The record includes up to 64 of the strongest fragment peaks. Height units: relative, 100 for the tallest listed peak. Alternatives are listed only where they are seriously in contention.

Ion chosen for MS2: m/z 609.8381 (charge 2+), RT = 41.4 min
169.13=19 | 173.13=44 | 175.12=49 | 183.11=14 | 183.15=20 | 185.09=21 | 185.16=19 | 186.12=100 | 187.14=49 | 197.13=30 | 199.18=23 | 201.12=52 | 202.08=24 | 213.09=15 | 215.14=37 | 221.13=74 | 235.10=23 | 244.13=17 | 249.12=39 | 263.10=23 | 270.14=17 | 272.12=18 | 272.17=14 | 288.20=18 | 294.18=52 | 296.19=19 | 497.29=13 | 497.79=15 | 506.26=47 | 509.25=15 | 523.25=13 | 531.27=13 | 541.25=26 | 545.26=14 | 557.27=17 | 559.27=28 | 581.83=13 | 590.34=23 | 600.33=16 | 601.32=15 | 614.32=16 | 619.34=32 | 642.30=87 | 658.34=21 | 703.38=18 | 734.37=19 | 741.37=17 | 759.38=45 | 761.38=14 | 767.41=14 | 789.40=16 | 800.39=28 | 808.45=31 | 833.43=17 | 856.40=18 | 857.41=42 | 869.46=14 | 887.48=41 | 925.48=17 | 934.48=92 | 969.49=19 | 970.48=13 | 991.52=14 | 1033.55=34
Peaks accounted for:
294.18: y(2)
506.26: y(4)
619.34: y(5)
734.37: y(6)
833.43: y(7)
934.48: y(8)
1033.55: y(9)
186.12: b(1)
600.33: b(5)
925.48: b(8)
601.32: precursor-NH3^2+
Peptide matches:
1. [+57.0215]-KVTVDLPDFK: 0.45
2. K[+57.0215]VTVDLPDFK: 0.40
The doubt is over which residue is modified.
From protein: AAA+ ATPase domain-containing protein (PHATRDRAFT_17504, B7FPI1)
Species: Phaeodactylum tricornutum

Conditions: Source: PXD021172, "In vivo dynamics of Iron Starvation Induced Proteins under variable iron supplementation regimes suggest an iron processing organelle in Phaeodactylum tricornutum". Organism(s): Phaeodactylum tricornutum. The sample: material: cells. Digestion of the proteins employed trypsin. Run on Q Exactive Plus.